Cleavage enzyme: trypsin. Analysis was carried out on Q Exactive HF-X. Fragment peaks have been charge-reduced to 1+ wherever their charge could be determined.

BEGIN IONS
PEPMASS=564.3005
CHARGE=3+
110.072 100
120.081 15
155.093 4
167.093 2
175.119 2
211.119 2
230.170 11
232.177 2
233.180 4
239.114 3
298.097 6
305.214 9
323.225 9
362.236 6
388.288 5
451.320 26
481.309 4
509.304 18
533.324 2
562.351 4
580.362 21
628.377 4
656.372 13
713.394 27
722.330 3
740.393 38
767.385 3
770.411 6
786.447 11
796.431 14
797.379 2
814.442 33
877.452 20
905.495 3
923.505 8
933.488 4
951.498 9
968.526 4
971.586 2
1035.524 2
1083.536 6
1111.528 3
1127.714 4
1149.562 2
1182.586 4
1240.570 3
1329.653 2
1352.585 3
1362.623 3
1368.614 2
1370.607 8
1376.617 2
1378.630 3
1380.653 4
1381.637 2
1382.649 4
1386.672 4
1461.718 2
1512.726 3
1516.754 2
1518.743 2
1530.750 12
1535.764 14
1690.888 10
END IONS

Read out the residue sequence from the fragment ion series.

The precursor ion (m/z 564.3005, charge 3+) has a neutral mass of 1689.880 Da.

y ions, from the C-terminus, starting at water plus a proton (19.018):
y1 451.320: +432.302 = K(+304.21)
y2 580.362: +129.042 = E
y3 740.393: +160.031 = C(+57.02)
y4 877.452: +137.059 = H
y6 1035.524: +158.072 = perhaps A + S, or G + T (order unknown)
y7 1182.586: +147.062 = F
y8 1329.653: +147.067 = F
From the end of the y ladder to the whole peptide (MH+): 361.23 = G with the terminal +304.21

b series read N-terminus first; origin at a proton (1.007):
b1 362.236: +361.229 = G with the terminal +304.21
b2 509.304: +147.068 = F
b3 656.372: +147.068 = F
b4 713.394: +57.022 = G
b5 814.442: +101.048 = T
b6 951.498: +137.056 = H
b7 1111.528: +160.030 = C(+57.02)
b8 1240.570: +129.042 = E
Step from the last b ion to MH+ less water: 432.31 = K(+304.21)

Peptide matched to the spectrum: (tmtpro)-GFFGTHC(cam)EK(tmtpro), computed mass 1689.879 Da.

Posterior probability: 99%
Interpreted peaks: 110.07 is imm H; 740.39 is y3; 814.44 is b5; 713.39 is b4; 451.32 is y1; 580.36 is y2; 877.45 is y4; 509.30 is b2; 120.08 is imm F; 796.43 is b5-18; 656.37 is b3; 786.45 is a5; 1690.89 is p; 951.50 is b6; 305.21 is tag ion; 923.51 is a6; 298.10 is internal-HC(cam); 1083.54 is a7; 362.24 is b1; 1182.59 is y7; 481.31 is a2; 562.35 is y2-18; 628.38 is a3; 933.49 is b6-18; 1240.57 is b8; 1111.53 is b7; 239.11 is internal-TH; 1035.52 is y6; 211.12 is internal-TH-28; 1329.65 is y8